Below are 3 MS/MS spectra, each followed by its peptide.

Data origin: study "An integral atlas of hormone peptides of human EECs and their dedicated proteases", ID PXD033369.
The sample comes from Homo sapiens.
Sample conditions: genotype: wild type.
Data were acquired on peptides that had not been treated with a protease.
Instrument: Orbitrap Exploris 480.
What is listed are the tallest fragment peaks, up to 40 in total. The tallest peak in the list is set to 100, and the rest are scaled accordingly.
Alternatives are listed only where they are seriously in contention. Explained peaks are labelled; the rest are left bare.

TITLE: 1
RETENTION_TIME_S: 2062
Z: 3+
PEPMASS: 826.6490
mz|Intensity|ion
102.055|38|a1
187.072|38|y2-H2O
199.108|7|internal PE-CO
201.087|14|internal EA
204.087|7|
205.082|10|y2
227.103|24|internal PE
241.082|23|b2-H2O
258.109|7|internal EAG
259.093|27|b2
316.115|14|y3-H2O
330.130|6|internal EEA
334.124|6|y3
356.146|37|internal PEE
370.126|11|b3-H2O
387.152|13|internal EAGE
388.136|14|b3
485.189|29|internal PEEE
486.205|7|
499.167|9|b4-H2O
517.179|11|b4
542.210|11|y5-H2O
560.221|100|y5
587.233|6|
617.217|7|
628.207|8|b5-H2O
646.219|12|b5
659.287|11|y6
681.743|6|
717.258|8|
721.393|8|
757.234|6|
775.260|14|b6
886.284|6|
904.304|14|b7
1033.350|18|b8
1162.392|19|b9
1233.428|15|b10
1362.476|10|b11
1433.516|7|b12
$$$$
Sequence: EEEEEEEEEAEAGEEAVPEEEG
Confidence: high, 99%
Also possible: none found

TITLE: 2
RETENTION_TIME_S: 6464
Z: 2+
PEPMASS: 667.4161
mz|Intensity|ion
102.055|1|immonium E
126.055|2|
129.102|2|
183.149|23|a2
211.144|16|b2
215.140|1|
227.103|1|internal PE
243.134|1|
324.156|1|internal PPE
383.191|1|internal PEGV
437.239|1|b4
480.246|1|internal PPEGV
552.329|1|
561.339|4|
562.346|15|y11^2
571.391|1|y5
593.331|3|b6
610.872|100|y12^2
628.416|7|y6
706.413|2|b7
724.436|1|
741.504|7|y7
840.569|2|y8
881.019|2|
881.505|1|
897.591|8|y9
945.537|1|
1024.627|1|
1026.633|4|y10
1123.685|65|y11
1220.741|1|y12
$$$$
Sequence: LPPEGVLGALLRV
Confidence: high, 99%
Also possible: none found

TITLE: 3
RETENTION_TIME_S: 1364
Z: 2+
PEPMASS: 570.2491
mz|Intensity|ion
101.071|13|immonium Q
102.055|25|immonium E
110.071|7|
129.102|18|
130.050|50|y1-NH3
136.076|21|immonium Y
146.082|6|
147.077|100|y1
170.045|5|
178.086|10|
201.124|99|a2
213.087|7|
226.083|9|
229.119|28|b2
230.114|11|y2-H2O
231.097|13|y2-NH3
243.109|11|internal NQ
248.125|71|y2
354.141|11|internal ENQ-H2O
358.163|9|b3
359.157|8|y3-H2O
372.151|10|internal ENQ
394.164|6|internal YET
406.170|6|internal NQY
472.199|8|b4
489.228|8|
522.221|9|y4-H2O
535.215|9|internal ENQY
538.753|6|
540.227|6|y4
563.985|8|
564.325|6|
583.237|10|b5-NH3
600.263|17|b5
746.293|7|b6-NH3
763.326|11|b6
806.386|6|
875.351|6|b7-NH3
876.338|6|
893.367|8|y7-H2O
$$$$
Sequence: DIENQYETQ
Confidence: high, 98%
Also possible: none found